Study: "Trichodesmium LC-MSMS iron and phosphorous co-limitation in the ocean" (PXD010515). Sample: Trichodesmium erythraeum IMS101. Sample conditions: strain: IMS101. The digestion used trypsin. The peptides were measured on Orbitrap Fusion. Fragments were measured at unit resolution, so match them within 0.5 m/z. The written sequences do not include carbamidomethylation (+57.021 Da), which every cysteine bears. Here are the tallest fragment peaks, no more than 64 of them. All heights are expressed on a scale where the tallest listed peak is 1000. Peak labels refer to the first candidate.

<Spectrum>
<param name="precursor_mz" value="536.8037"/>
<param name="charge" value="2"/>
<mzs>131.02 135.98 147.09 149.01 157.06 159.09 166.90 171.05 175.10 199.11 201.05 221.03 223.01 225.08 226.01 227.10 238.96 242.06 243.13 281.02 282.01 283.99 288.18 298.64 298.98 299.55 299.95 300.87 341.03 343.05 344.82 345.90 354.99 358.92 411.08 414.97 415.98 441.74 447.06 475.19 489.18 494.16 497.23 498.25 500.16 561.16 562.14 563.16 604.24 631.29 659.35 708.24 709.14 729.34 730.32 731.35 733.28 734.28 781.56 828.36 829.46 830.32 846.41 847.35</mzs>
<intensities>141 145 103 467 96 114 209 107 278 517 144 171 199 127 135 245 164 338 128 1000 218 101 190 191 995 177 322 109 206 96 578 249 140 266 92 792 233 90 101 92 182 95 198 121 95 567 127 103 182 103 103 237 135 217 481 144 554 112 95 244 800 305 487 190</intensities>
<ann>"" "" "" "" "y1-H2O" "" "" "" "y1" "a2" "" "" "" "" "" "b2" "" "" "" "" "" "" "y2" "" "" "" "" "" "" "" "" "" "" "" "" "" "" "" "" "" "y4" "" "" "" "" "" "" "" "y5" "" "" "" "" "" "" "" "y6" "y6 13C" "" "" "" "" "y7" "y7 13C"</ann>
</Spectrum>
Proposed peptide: LLIEDSNLR
Confidence: near certain, 99%
Matched intensity: 19%
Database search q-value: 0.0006
Protein: Glycosyl transferase, group 1 (Tery_3180, Q10ZL9)
Residues: 366-374
Neutral mass: 1071.593 Da
Order not shown by the fragments: S6-N7